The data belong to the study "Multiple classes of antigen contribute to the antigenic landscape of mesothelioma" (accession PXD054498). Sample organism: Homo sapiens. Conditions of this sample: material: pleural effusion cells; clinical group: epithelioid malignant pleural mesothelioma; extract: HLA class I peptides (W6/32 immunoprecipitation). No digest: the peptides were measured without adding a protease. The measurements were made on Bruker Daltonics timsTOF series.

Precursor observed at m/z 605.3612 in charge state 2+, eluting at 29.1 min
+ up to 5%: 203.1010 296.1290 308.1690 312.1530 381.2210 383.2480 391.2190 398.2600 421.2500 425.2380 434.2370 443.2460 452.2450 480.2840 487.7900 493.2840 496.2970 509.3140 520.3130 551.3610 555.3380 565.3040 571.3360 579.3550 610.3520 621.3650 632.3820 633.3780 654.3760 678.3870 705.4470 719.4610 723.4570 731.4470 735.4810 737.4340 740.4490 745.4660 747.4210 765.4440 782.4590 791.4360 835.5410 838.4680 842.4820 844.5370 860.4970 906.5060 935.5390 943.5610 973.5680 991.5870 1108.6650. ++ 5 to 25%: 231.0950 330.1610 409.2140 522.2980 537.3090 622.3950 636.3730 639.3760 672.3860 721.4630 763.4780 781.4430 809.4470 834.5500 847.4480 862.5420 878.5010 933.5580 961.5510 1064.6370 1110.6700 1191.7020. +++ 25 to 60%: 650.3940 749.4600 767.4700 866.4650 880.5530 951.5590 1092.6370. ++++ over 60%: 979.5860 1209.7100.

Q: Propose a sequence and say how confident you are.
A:
1) TEVLKTHGLLV [0.99]

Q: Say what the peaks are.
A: y(6) (639.3760), y(7) (767.4700), y(8) (880.5530), y(10) (1108.6650), b(2) (231.0950), b(3) (330.1610), b(4) (443.2460), b(5) (571.3360), b(6) (672.3860), b(7) (809.4470), b(8) (866.4650), b(10) (1092.6370), y(6)-H2O (621.3650), y(7)-H2O (749.4600), y(8)-H2O (862.5420), b(3)-H2O (312.1530), b(4)-H2O (425.2380), b(6)-H2O (654.3760), b(7)-H2O (791.4360), a(2) (203.1010), a(7) (781.4430), a(8) (838.4680), a(10) (1064.6370), parent (1209.7100), internal-THG (296.1290), internal-HGL (308.1690), internal-THGL (409.2140), internal-HGLL (421.2500), internal-LKTH (480.2840), a(7) isotope (782.4590)

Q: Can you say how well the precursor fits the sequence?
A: Computed m/z 605.3637, giving -4.2 ppm error.